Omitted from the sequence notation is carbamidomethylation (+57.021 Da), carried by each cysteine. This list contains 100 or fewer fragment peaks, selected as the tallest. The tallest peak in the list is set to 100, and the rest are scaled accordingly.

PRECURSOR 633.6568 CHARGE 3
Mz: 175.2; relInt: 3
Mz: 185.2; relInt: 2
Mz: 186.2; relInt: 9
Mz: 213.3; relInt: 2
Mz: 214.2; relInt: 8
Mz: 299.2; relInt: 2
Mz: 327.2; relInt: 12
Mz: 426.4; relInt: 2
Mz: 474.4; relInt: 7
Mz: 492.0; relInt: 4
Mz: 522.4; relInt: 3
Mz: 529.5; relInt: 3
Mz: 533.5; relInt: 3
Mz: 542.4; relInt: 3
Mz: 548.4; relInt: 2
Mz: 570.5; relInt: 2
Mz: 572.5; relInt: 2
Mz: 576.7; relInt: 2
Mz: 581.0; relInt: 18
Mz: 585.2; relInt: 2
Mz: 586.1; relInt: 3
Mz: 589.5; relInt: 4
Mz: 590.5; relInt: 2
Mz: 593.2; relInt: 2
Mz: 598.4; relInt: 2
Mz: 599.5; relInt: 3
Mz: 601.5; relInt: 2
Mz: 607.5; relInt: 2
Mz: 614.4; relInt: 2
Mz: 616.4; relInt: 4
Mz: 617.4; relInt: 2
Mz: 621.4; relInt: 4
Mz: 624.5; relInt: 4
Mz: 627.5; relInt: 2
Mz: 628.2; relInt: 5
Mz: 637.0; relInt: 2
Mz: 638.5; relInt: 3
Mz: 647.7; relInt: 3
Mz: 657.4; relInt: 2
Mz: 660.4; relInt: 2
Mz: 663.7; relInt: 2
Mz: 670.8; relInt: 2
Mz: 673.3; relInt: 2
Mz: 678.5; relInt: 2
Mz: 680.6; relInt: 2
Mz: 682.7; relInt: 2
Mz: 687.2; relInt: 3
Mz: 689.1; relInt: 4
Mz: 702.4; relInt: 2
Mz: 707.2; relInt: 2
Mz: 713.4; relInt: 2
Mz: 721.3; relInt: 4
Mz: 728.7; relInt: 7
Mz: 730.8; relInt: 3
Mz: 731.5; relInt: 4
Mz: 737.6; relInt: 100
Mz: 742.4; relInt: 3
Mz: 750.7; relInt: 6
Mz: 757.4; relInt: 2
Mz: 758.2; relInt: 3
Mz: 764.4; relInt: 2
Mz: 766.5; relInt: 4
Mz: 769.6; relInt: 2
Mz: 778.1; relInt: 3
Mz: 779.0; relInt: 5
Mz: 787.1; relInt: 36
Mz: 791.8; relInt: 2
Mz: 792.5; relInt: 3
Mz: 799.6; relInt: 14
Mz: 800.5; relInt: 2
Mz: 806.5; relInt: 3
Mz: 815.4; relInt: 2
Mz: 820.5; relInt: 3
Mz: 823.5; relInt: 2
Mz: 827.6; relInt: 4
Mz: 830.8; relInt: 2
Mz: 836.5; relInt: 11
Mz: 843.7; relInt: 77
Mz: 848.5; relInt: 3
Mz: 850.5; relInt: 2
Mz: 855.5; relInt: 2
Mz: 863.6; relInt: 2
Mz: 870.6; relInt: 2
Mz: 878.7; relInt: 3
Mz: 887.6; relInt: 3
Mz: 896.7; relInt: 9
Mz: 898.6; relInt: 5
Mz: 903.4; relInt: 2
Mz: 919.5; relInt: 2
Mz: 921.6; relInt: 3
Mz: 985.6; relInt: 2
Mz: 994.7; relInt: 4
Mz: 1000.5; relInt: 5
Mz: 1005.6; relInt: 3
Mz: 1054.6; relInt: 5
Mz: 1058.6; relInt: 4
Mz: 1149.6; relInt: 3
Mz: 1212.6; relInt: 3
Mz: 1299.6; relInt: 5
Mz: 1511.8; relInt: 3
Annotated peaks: 175.2 [y(1)], 474.4 [y(4)], 589.5 [y(5)], 660.4 [y(6)], 731.5 [y(7)], 887.6 [y(8)], 581.0 [y(11)^2+], 638.5 [y(12)^2+], 689.1 [y(13)^2+], 737.6 [y(14)^2+], 787.1 [y(15)^2+], 843.7 [y(16)^2+], 214.2 [b(2)], 327.2 [b(3)], 426.4 [b(4)], 624.5 [b(6)], 186.2 [a(2)]
Hits:
#1 NVLVPTDGSERAADALDR: almost certain
Molecular formula: C78H131N25O30
Monoisotopic mass: 1897.9494 Da
Precursor error: -0.4 ppm
Explained intensity: 54%
Bond coverage: 12 of 17
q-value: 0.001
Residues whose order the peaks leave open: N1-V2, G8-E10, A15-D17

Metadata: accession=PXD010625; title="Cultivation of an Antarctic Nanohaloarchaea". Sample conditions: run type: fraction series; organism: Candidatus Nanohaloarchaeum antarcticus with Halorubrum lacusprofundi (enrichment co-culture); material: cells (whole cell protein extract); extract: SDS-PAGE gel slice, in-gel trypsin digest; fraction: gel slice below 52 kDa. Digested with trypsin. Data acquired on Orbitrap Fusion Lumos. Fragment masses are of low resolution, good to about 0.5 m/z.